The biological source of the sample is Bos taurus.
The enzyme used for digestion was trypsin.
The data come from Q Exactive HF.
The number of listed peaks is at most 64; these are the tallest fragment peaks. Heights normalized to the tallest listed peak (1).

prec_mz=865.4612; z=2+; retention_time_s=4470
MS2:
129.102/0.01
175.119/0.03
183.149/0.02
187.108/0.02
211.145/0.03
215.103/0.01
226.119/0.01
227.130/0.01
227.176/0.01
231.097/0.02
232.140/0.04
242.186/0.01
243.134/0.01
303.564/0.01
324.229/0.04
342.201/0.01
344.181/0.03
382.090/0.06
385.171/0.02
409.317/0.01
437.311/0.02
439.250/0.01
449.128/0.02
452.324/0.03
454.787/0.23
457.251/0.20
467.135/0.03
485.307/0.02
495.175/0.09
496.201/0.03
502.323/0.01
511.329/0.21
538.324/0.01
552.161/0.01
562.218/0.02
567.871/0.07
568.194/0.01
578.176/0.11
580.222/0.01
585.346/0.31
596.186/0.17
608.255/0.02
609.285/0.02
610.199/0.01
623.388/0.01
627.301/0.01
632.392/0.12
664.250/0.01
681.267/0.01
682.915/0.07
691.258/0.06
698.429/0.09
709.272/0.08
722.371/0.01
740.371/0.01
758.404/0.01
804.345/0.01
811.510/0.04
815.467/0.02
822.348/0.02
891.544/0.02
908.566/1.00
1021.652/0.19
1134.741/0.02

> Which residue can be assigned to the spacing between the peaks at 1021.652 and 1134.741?
The gap amounts to 113.089; the matching residue is leucine or isoleucine (L/I) at residue mass 113.084.

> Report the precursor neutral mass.
Computed: 1728.908 Da. Method: (m/z − 1.00728) × 2.

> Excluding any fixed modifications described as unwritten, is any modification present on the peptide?
Yes, it carries trioxidation on C3.

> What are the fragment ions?
908.57 = y8, 585.35 = y5, 454.79 = y8^2, 511.33 = y9^2, 457.25 = y4, 1021.65 = y9, 596.19 = b5, 632.39 = y11^2, 578.18 = b5-H2O, 495.18 = int(C(+47.98)TEL), 698.43 = y6, 709.27 = b6, 682.92 = y12^2, 567.87 = y10^2, 382.09 = int(C(+47.98)TE), 691.26 = b6-H2O, 811.51 = y7, 232.14 = y2, 324.23 = int(LLP), 344.18 = int(TEL), 452.32 = int(PLIK), 211.15 = int(LP), 175.12 = y1, 822.35 = b7, 437.31 = int(LLPL), 231.10 = int(TE), 891.54 = y8-NH3, 187.11 = a2, 1134.74 = y10, 449.13 = b4-H2O, 183.15 = int(LP-CO), 623.39 = y11-H2O^2, 243.13 = int(EL), 568.19 = a5, 215.10 = b2, 226.12 = int(PQ), 804.35 = b7-H2O, 242.19 = int(IK), 227.18 = int(LL)

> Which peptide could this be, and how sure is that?
DVC(+47.98)TELLPLIKPQGR (90%)

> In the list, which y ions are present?
y1, y2, y4, y5, y6, y7, y8, y9, y10, y11 and y12.